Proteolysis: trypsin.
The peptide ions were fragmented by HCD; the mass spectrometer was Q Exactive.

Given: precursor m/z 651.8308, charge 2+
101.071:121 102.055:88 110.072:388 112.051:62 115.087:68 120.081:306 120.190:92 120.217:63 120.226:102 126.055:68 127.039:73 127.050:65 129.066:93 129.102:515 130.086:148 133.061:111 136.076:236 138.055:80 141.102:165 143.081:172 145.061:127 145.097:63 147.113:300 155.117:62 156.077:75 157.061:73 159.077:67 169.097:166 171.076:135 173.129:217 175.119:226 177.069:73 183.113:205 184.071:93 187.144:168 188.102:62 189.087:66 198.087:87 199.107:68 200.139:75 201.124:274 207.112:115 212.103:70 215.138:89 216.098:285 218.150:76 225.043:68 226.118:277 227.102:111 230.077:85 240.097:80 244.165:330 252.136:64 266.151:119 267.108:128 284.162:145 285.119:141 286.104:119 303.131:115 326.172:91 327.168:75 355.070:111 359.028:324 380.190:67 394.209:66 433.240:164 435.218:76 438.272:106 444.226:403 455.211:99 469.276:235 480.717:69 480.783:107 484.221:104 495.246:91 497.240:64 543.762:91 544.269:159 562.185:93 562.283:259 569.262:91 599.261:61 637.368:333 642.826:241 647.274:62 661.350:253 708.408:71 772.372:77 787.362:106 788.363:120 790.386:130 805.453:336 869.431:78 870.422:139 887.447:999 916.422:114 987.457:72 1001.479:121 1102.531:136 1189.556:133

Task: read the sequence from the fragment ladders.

Precursor at m/z 651.8308 and 2+, hence neutral mass 1301.647 Da.

y series, reading in from the C-terminus, initial value water plus a proton (19.018):
y1 147.113: +128.095 = K
y2 218.150: +71.037 = A
y4 433.240: +215.090 = a gap consistent with N + T, or Q + S
y5 562.283: +129.043 = E
y6 661.350: +99.067 = V
y7 790.386: +129.036 = E
y8 887.447: +97.061 = P
y9 1001.479: +114.032 = N
y10 1102.531: +101.052 = T
y11 1189.556: +87.025 = S
From the last y ion up to MH+: 113.10 = L/I

b-ion series, N-terminus onward, starting at 1.007 (a proton):
b2 201.124: +200.117 = a gap consistent with L/I + S, or T + V
b? 870.422: +669.298 = unidentified residues

From these steps alone: LSTNPEVE[gap 215.090]AK. L stands for leucine or isoleucine, which have the same mass.

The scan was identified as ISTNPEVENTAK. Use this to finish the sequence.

The gap of 215.090 is NT, calculated 215.091.
The whole peptide comes to 1301.646 Da, against 1301.647 measured.

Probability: 99%
Assignments: Imm-E = 102.06, y1-H2O = 129.10, y1-NH3 = 130.09, y1 = 147.11, a2 = 173.13, b2-H2O = 183.11, y2-H2O = 200.14, b2 = 201.12, y2 = 218.15, b3-H2O = 284.16, internal STN-H2O = 285.12, internal STN = 303.13, internal PEV = 326.17, y4 = 433.24, y8-H2O++ = 435.22, y8++ = 444.23, internal PEVE = 455.21, y5-H2O = 544.27, y5 = 562.28, parent-H2O++ = 642.83, y6 = 661.35, y7 = 790.39, y8-H2O = 869.43, b8 = 870.42, y8 = 887.45, y9 = 1001.48, y10 = 1102.53, y11 = 1189.56